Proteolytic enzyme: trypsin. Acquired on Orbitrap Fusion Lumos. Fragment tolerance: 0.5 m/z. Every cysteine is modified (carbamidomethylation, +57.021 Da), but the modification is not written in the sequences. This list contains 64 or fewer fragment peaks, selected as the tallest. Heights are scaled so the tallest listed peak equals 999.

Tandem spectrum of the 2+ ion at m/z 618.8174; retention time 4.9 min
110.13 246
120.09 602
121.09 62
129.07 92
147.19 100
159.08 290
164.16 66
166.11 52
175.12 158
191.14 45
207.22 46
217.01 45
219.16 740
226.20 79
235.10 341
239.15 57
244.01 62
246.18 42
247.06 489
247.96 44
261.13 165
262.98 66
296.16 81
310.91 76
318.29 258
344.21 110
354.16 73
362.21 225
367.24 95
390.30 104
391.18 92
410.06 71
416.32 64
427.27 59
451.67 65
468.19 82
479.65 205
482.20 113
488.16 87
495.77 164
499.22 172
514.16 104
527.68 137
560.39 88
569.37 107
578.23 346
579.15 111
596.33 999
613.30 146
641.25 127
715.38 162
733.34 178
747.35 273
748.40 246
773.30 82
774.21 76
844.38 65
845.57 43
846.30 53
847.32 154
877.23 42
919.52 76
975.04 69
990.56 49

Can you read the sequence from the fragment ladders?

At charge 2+, a precursor m/z of 618.8174 gives a neutral mass of 1235.620 Da.

y ladder, starting at 19.018 for water plus a proton, read from the C-terminus:
y1 147.19: +128.17 = K/Q
y2 261.13: +113.94 = N
y3 362.21: +101.08 = T
y4 499.22: +137.01 = H
y5 596.33: +97.11 = P
y6 733.34: +137.01 = H
y7 919.52: +186.18 = W
y8 990.56: +71.04 = A
Last y -> MH+ (whole peptide): 246.07 = a mass that would fit D + M, or F + V, or M(+15.99) + V

b ladder as read from the N-terminus, with a proton (1.007) as the base:
b2 247.06: +246.05 = a mass that would fit D + M, or F + V, or M(+15.99) + V
b3 318.29: +71.23 = A
b5 641.25: +322.96 = a mass that would fit C(+57.02) + Y, or H + W

The steps fix [246.05]AWHPHTN(K/Q), where a mass stands for residues that they leave open.

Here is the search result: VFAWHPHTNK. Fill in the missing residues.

Gap 246.05 -> VF (246.137)
Calculated mass 1235.620 Da; observed 1235.620 Da.

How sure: 99%
What each peak is:
y5: 596.33
a2: 219.16
immonium F: 120.09
b2: 247.06
immonium W: 159.08
b3: 318.29
immonium H: 110.13
y3: 362.21
y6: 733.34
y4: 499.22
y2: 261.13
y8^2: 495.77
y6-18: 715.38
a5: 613.30
b5: 641.25
y4-17: 482.20
y3-18: 344.21
y9^2: 569.37
y1: 147.19
y6^2: 367.24
y1-18: 129.07
y9-18^2: 560.39
y7: 919.52
y2-17: 244.01
y8: 990.56